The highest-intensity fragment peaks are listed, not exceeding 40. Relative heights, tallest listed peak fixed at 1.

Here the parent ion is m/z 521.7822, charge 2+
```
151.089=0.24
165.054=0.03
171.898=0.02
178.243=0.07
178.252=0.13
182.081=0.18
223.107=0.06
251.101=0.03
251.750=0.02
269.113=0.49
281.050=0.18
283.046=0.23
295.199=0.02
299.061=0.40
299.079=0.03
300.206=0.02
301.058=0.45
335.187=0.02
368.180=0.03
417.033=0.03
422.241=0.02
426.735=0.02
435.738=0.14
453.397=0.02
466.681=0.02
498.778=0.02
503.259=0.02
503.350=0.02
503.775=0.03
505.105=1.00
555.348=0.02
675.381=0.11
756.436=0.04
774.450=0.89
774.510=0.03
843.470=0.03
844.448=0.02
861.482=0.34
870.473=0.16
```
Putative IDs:
#1 ATFNKLVSY (firm)
Modified residues: none | Monoisotopic mass: 1041.5495 Da | Intensity explained: 45% | Bond coverage: 4 of 8 | Protein match: DNA (cytosine-5)-methyltransferase 3B (DNMT3B, Q9UBC3) | Protein positions: 290-298 | Observed mass: 1041.550 Da
Assigned peaks: 774.450 [b7], 269.113 [y2], 861.482 [b8], 182.081 [y1], 870.473 [y7], 435.738 [y7++], 675.381 [b6], 756.436 [b7-H2O], 368.180 [y3], 251.101 [y2-H2O], 843.470 [b8-H2O], 844.448 [b8-NH3], 422.241 [b8-H2O++], 426.735 [y7-H2O++]

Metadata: Source species: Homo sapiens. No protease step here; the peptides were measured undigested. Precursors were fragmented using CID.